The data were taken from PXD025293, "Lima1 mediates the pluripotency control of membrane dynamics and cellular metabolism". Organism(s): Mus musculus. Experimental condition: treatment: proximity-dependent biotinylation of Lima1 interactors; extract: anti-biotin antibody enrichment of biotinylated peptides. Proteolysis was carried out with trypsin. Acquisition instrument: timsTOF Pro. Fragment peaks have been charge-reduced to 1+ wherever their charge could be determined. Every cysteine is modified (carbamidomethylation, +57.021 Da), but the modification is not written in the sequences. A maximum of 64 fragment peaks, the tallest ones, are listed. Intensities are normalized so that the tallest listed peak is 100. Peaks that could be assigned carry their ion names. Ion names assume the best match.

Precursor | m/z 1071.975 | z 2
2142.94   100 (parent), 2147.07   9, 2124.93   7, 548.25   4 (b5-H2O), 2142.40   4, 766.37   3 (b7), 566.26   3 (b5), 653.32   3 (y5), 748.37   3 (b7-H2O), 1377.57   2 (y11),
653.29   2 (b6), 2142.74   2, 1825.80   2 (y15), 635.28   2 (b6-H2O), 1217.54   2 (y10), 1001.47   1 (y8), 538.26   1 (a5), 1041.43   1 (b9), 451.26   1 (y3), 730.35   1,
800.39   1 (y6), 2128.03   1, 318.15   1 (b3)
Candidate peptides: {"GPYTFSICDTSNFSDYIR": "99%"}
PTMs: only the fixed ones | Matched intensity: 84% | From protein: Ubiquitin-like modifier-activating enzyme 1 (Uba1, Q02053) | Residues: 271-288 | Organism: Mus musculus | Residues the ladder does not order: G1-Y3, T4-F5, S11-N12, S14-D15, Y16-R18